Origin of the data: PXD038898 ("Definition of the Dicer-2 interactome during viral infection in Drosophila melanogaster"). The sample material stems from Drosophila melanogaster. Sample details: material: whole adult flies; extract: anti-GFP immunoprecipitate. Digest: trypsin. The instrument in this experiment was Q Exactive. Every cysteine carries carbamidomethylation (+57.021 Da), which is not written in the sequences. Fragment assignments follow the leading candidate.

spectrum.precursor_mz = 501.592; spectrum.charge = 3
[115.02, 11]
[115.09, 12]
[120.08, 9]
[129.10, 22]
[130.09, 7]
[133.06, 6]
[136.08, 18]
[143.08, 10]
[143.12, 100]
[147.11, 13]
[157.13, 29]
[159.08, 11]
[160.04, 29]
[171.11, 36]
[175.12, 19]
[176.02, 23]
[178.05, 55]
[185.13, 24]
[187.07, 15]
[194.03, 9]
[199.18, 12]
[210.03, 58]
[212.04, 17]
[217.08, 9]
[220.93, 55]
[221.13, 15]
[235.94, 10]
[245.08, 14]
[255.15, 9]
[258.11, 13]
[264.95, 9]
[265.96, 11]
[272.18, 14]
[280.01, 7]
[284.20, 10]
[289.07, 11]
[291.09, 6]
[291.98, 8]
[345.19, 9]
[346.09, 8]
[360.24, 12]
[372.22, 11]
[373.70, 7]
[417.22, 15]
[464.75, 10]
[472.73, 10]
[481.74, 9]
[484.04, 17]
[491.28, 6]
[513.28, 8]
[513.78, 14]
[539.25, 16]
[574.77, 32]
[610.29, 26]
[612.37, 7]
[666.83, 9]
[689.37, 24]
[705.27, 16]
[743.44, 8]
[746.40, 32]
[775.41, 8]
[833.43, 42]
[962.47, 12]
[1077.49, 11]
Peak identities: 175.12 [y(1)]; 360.24 [y(3)]; 491.28 [y(4)]; 689.37 [y(6)]; 345.19 [y(6)^2+]; 746.40 [y(7)]; 373.70 [y(7)^2+]; 833.43 [y(8)]; 417.22 [y(8)^2+]; 962.47 [y(9)]; 481.74 [y(9)^2+]; 1077.49 [y(10)]; 539.25 [y(10)^2+]; 574.77 [y(11)^2+]; 610.29 [y(12)^2+]; 666.83 [y(13)^2+]; 171.11 [b(2)]; 284.20 [b(3)]; 472.73 [y(9)-18^2+]; 143.12 [a(2)]; 258.11 [int(AAD)]
Candidate: GILAADESGPTMGKR, probability 99%
PTMs: none
Formula: C62H107N19O22S
Monoisotopic mass: 1501.7559 Da
Bond coverage: 11 of 14
Order not fixed by the main ion series: G1-I2, P10-T11, G13-K14